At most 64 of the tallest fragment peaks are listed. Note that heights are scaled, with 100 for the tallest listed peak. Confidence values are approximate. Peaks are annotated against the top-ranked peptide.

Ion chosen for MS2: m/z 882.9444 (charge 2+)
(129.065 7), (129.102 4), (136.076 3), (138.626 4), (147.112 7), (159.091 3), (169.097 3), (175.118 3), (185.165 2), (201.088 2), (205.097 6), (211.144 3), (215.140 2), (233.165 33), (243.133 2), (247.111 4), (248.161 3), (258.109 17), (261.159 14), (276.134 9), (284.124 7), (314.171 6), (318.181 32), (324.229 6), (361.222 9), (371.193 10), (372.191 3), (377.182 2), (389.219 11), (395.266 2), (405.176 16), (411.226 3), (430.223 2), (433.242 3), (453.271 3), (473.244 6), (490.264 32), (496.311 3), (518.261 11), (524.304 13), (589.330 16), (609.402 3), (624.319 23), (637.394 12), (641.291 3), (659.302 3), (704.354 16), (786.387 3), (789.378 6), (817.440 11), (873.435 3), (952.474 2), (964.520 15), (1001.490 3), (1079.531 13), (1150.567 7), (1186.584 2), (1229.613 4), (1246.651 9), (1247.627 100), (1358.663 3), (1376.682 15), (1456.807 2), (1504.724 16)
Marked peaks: 129.065 (internal GA), 129.102 (y1-H2O+), 147.112 (y1+), 169.097 (internal PA), 201.088 (internal AE), 205.097 (internal FG), 233.165 (a2+), 248.161 (y2+), 258.109 (internal GAE), 261.159 (b2+), 276.134 (internal FGA), 284.124 (internal PAN(+0.98)), 318.181 (b3+), 361.222 (a4+), 389.219 (b4+), 405.176 (internal FGAE), 433.242 (y5+), 490.264 (y6+), 518.261 (b5+), 589.330 (y7+), 624.319 (y13++), 659.302 (internal PAN(+0.98)FLD), 704.354 (y8+), 817.440 (y9+), 964.520 (y10+), 1079.531 (y11+), 1150.567 (y12+), 1229.613 (y13-H2O+), 1247.627 (y13+), 1358.663 (y14-H2O+), 1376.682 (y14+), 1504.724 (y16+)
Candidate: LFGAEPAN(+0.98)FLDVGGGATK [near certain, 99%]
Mods: deamidation on N8; Formula: C80H121N19O26; Error: +0.7 ppm; Cleavages seen: 14 of 17; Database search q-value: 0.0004; Source protein: Succinate--CoA ligase [ADP-forming] subunit beta (sucC, A1AZH7); Location: 288-305; Species: Paracoccus denitrificans; Neutral mass: 1763.874 Da

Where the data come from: The sample was taken from Paracoccus denitrificans SD1. Experimental condition: material: cells. The sample was digested using trypsin. Setup: Orbitrap Exploris 480, HCD.